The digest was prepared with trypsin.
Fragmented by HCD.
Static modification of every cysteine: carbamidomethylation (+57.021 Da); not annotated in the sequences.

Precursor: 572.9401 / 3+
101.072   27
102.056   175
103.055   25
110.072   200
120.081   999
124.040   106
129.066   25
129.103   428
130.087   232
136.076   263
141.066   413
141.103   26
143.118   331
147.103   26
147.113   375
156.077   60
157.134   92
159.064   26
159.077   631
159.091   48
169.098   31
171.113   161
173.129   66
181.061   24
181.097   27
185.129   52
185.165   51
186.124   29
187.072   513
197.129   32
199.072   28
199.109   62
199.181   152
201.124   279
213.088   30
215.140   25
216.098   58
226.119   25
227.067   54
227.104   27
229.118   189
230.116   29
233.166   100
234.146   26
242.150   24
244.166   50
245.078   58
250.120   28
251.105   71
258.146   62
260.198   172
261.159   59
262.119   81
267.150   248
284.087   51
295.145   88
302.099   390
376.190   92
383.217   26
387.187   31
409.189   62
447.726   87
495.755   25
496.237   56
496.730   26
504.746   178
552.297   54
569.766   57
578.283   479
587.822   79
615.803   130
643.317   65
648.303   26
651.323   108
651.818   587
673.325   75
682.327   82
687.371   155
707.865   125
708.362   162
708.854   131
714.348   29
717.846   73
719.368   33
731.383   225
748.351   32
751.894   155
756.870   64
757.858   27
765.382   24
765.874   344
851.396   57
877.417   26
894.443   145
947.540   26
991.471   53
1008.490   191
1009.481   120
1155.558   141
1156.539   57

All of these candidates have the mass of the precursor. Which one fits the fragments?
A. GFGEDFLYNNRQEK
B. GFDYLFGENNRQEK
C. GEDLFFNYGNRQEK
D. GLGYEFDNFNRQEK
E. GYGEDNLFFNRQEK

Answer: C

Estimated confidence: 99%
Peaks accounted for:
| m/z | ion |
|---|---|
| 147.113 | y1 |
| 731.383 | y6 |
| 894.443 | y7 |
| 447.726 | y7^2+ |
| 1008.490 | y8 |
| 504.746 | y8^2+ |
| 1155.558 | y9 |
| 578.283 | y9^2+ |
| 651.818 | y10^2+ |
| 708.362 | y11^2+ |
| 765.874 | y12^2+ |
| 187.072 | b2 |
| 302.099 | b3 |
| 129.103 | y1-H2O |
| 130.087 | y1-NH3 |
| 258.146 | y2-H2O |
| 387.187 | y3-NH3 |
| 877.417 | y7-NH3 |
| 991.471 | y8-NH3 |
| 496.237 | y8-NH3^2+ |
| 569.766 | y9-NH3^2+ |
| 756.870 | y12-H2O^2+ |
| 284.087 | b3-H2O |
| 159.077 | a2 |
| 201.124 | internal DL-CO |
| 227.067 | internal ED-H2O |
| 229.118 | internal DL |
| 233.166 | internal LF-CO |
| 245.078 | internal ED |
| 261.159 | internal LF |
| 262.119 | internal FN |
| 267.150 | internal FF-CO |
| 295.145 | internal FF |
| 376.190 | internal DLF |
| 409.189 | internal FFN |
| 101.072 | imm Q |
| 102.056 | imm E |
| 120.081 | imm F |
| 136.076 | imm Y |